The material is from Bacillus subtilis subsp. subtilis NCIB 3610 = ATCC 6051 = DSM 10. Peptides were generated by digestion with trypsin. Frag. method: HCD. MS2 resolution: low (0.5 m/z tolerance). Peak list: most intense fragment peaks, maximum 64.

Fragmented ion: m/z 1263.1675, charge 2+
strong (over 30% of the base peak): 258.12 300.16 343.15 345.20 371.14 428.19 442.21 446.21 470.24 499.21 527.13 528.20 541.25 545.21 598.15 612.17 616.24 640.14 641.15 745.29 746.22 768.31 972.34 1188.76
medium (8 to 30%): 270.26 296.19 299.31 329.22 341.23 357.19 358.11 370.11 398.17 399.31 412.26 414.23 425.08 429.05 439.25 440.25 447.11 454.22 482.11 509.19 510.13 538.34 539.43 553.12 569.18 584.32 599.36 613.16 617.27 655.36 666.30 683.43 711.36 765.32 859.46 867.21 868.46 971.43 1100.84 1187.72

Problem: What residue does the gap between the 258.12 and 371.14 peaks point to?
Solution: The spacing comes out at 113.02. That corresponds to leucine or isoleucine (L/I), residue mass 113.08.

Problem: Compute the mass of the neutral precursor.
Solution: A neutral mass of 2524.320 Da follows from (m/z − 1.00728) × 2.

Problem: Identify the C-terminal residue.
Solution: Residue: arginine (R).

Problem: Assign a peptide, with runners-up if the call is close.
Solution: AGEIVGIAGVDGNGQSELIEAVTGLR, high, 99%

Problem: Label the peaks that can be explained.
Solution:
mz,ion
527.13,b6
258.12,b3
371.14,b4
446.21,y4
616.24,y6
745.29,y7
545.21,y5
499.21,a6
345.20,y3
746.22,y7 iso1
528.20,b6 iso1
470.24,b5
640.14,b7
768.31,b9
711.36,b8
447.11,y4 iso1
971.43,y9
509.19,b6-H2O
617.27,y6 iso1